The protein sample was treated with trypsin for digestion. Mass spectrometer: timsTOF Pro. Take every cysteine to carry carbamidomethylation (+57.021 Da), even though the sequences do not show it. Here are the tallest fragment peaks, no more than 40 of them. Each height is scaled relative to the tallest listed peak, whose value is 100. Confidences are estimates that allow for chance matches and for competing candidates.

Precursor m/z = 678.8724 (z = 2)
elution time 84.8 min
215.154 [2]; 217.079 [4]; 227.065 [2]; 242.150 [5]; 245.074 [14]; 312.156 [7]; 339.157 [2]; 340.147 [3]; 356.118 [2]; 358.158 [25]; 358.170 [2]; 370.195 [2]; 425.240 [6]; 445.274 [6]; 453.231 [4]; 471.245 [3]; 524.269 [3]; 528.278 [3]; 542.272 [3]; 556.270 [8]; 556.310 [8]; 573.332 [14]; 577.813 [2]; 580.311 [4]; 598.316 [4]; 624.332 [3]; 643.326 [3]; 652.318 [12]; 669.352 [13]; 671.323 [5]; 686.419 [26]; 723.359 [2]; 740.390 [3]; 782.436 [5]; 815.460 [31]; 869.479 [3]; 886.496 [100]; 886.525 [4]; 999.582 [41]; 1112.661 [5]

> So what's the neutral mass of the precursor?
Mass (neutral) 1355.730 Da, computed as (m/z − 1.00728) × 2.

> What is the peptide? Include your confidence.
EDIIAEIQNLAK
Assignment confidence: near certain, 99%

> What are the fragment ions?
* 217.079 = a2
* 227.065 = b2-H2O
* 242.150 = IQ internal
* 245.074 = b2
* 340.147 = b3-H2O
* 358.158 = b3
* 445.274 = y4
* 453.231 = b4-H2O
* 471.245 = b4
* 524.269 = b5-H2O
* 542.272 = b5
* 556.310 = y5-NH3
* 573.332 = y5
* 643.326 = a6
* 671.323 = b6
* 686.419 = y6
* 815.460 = y7
* 869.479 = y8-NH3
* 886.496 = y8
* 999.582 = y9
* 1112.661 = y10

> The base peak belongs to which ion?
m/z 886.496 represents y8, namely the last 8 residues (AEIQNLAK), charge 1+.

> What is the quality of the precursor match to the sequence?
The expected m/z is 678.8721, making the error +0.4 ppm.